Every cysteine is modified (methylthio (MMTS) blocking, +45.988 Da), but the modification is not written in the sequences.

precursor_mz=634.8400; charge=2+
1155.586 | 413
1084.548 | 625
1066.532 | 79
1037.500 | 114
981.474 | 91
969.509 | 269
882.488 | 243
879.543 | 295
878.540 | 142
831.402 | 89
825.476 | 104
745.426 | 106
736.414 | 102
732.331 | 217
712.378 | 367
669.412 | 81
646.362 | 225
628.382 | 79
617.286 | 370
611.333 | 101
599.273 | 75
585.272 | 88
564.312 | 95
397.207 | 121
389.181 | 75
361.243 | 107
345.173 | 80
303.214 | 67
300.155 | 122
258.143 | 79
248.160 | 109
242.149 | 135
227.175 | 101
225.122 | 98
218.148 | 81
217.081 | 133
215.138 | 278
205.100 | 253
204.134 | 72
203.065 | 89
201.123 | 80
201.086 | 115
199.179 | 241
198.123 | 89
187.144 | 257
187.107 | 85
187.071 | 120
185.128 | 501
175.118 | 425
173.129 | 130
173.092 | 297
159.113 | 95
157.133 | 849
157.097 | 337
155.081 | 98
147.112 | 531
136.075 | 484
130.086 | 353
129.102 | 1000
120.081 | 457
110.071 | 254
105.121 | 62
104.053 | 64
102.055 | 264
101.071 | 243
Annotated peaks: y1-H2O at 129.10 | y1-NH3 at 130.09 | imm Y at 136.08 | y1 at 147.11 | a2 at 157.13 | b2 at 185.13 | SGL internal at 258.14 | b3 at 300.16 | y3 at 397.21 | y5 at 611.33 | y6 at 712.38 | y7 at 825.48 | y8 at 882.49 | y9 at 969.51 | y10-H2O at 1066.53 | y10 at 1084.55 | y11 at 1155.59
Putative peptide: IADSGLTTLSYK (prob. 99%)
PTMs: none
Precursor error: -0.4 ppm
Matched intensity: 45%
Bonds covered: 9 of 11

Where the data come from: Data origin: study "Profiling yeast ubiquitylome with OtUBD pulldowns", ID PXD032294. The sample derives from Saccharomyces cerevisiae. The sample: material: whole cell lysate, affinity pulldown eluate; medium: YPD; time: mid-exponential phase. Proteins were digested with trypsin. The spectra were recorded on Q Exactive.